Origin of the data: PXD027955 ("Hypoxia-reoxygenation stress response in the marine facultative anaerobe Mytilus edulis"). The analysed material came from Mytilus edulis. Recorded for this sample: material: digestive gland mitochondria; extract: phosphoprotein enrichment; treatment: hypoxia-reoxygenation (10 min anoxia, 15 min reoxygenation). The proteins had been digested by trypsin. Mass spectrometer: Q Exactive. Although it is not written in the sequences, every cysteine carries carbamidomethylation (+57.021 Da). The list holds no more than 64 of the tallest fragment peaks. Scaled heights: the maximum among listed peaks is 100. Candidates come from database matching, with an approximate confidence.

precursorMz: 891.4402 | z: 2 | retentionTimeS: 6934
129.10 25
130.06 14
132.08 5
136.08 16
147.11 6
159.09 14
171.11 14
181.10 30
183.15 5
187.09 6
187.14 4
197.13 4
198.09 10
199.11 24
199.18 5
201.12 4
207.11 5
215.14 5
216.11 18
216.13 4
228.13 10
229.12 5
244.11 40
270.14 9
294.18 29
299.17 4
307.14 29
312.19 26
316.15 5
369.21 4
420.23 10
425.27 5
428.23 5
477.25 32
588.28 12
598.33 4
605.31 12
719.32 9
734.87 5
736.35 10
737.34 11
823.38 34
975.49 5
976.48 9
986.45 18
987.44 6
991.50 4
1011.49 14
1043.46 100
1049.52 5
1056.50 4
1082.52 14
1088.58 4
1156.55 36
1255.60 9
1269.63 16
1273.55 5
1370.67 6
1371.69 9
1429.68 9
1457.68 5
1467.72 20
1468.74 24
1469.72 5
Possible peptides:
* GWAPTLIGYSMQGICK (99%)
Calculated mass: 1780.8640 Da
Error: +1.0 ppm
Bonds covered: 14 of 15
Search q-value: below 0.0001
Neutral mass: 1780.866 Da
Assignments: 129.10 y1-H2O; 136.08 Y immonium; 147.11 y1; 159.09 W immonium; 171.11 IG internal; 181.10 PT-H2O internal; 187.14 TL-CO internal; 197.13 TL-H2O internal; 199.11 PT internal; 215.14 TL internal; 216.11 a2; 244.11 b2; 270.14 APT internal; 294.18 PTL-H2O internal; 299.17 QGI internal; 307.14 y2; 312.19 PTL internal; 420.23 y3; 425.27 PTLI internal; 477.25 y4; 588.28 y5-NH3; 605.31 y5; 719.32 y6-NH3; 736.35 y6; 823.38 y7; 986.45 y8; 1043.46 y9; 1156.55 y10; 1269.63 y11; 1370.67 y12; 1371.69 y12 iso1; 1467.72 y13